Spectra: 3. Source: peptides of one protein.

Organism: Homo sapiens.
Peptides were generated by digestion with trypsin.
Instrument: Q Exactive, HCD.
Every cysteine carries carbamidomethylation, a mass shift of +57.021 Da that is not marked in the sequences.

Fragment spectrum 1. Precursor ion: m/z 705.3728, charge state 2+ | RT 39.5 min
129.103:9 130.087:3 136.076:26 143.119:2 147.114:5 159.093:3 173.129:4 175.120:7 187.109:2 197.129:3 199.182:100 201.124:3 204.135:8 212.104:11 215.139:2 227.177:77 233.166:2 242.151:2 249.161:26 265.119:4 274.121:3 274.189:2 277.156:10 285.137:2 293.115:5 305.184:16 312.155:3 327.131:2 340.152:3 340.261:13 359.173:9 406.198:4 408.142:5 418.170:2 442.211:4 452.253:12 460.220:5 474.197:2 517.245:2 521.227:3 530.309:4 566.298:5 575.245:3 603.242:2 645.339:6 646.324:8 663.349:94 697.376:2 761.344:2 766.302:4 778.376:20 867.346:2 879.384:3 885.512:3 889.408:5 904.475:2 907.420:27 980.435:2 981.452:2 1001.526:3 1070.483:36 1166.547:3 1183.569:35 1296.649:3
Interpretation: IILYEN[Deamidated]PNFTGK (99%)
Ions assigned: a2 199.18 | y6 663.35 | b2 227.18 | y9 1070.48 | y10 1183.57 | y8 907.42 | LY-28 internal 249.16 | Y immonium 136.08 | y7 778.38 | y3 305.18 | b3 340.26 | y4 452.25 | PN internal 212.10 | LY internal 277.16 | y1-18 129.10 | PNF internal 359.17 | y6-17 646.32 | y2 204.14 | y6-18 645.34 | y8-18 889.41 | YE internal 293.12 | PNFT internal 460.22 | YEN[Deamidated] internal 408.14 | y1 147.11 | y5 566.30 | YE-28 internal 265.12 | LYE internal 406.20 | y1-17 130.09 | LYEN[Deamidated] internal 521.23 | y10-17 1166.55 | y11 1296.65 | N[Deamidated]PN internal 327.13 | N[Deamidated]PNF internal 474.20 | PNFTG internal 517.25 | y2-17 187.11 | y7-17 761.34

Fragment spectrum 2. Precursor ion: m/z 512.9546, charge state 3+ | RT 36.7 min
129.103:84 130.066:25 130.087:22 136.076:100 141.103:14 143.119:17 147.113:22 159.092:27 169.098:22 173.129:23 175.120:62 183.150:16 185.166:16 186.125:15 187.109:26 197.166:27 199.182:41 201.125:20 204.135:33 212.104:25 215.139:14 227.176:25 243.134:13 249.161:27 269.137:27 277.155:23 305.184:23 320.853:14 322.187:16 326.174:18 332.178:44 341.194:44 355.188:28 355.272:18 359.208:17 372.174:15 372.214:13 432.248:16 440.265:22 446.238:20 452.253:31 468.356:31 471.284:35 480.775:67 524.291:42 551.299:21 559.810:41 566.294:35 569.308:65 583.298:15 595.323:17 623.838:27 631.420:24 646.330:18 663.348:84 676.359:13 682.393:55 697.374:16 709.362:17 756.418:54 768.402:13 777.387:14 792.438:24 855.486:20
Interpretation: KIILYENPNFTGK (99%)
Ions assigned: Y immonium 136.08 | y1-18 129.10 | y6 663.35 | y6^2 332.18 | y5 566.29 | y2 204.14 | b4 468.36 | y4 452.25 | y2-17 187.11 | b5 631.42 | y3 305.18 | y1 147.11 | y1-17 130.09 | b3 355.27 | y2-18 186.13 | y7 777.39

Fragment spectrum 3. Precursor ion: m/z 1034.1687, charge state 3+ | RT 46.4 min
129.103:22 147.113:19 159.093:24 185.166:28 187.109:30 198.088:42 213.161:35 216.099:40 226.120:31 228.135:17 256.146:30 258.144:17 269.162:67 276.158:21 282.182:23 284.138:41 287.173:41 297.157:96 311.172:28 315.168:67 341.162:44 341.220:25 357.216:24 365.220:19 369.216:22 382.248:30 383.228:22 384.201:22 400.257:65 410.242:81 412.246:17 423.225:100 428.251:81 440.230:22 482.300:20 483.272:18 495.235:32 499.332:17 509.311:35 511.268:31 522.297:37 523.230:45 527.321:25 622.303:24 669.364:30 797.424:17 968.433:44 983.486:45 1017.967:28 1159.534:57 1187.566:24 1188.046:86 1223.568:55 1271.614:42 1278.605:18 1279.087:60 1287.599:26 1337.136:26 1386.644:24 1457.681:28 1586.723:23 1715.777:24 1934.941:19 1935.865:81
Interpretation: AGSVLVQAGPWVGYEQ[Deamidated]AN[Deamidated]CKGEQFVFEK (99%)
Ions assigned: y3 423.23 | b4-18 297.16 | y20^2 1188.05 | b5 428.25 | b5-18 410.24 | y16 1935.87 | b4 315.17 | a5 400.26 | y22-17^2 1279.09 | y19^2 1159.53 | y21^2 1223.57 | y8 983.49 | y16^2 968.43 | GPW internal 341.16 | b3-18 198.09 | y10 1271.61 | a4 287.17 | b3 216.10 | y4 522.30 | b6-18 509.31 | VL internal 213.16 | AGP internal 226.12 | SV internal 187.11 | y5 669.36 | y12 1457.68 | y17^2 1017.97 | VL-28 internal 185.17 | y22^2 1287.60 | y23^2 1337.14 | b6 527.32 | LVQ internal 341.22 | y11 1386.64 | GSVL internal 357.22 | W immonium 159.09 | y14 1715.78 | y13 1586.72 | GPWV internal 440.23 | y1-18 129.10 | y2 276.16 | y1 147.11 | y6 797.42 | VQ internal 228.14 | y2-18 258.14

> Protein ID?
Beta-crystallin B2 (CRYBB2, P43320).

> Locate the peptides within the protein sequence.
AGSVLVQAGPWVGYEQANCKGEQFVFEK (49-76), KIILYENPNFTGK (108-120), IILYENPNFTGK (109-120).

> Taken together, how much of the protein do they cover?
20% coverage, from 41 of 205 residues.